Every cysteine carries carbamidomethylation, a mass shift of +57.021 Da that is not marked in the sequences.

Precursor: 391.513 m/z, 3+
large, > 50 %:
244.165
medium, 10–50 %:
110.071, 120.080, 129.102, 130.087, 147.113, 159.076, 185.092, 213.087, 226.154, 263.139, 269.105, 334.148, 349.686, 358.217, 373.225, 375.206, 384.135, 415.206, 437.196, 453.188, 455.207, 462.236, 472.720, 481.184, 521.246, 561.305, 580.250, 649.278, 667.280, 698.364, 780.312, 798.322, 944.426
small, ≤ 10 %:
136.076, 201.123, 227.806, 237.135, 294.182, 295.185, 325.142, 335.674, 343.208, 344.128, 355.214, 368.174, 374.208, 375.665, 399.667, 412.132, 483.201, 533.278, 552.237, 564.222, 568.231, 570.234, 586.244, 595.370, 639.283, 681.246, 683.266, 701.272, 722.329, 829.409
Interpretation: MPDMHVSMPK (99%)
Theoretical neutral mass: 1171.5188 Da
Backbone bonds with an ion: 9 of 9
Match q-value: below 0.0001
From protein: AHNAK nucleoprotein (Ahnak, E9Q616)
Residues: 3011-3020
Organism: Mus musculus
Measured neutral mass: 1171.517 Da
Residues the ladder does not order: none
Peak annotations: 110.071 [Imm-H], 129.102 [y1-H2O], 130.087 [y1-NH3], 147.113 [y1], 185.092 [int PD-CO], 213.087 [int PD], 226.154 [y2-H2O], 237.135 [int HV], 244.165 [y2], 269.105 [int MH], 344.128 [b3], 349.686 [y6++], 368.174 [int MHV], 375.206 [y3], 384.135 [int DMH], 399.667 [b7++], 415.206 [y7++], 455.207 [int MHVS], 462.236 [y4], 472.720 [y8++], 481.184 [int PDMH], 483.201 [int DMHV], 521.246 [y9++], 561.305 [y5], 580.250 [int PDMHV], 698.364 [y6], 780.312 [b7-H2O], 798.322 [b7], 829.409 [y7], 944.426 [y8]

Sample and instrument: The material is from Mus musculus. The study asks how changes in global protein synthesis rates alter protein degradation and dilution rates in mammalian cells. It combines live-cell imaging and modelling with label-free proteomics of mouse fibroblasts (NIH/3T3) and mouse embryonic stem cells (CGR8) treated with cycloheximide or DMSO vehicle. Protease for the digest: trypsin. Fragment spectra were generated by HCD and measured on Orbitrap Exploris 480.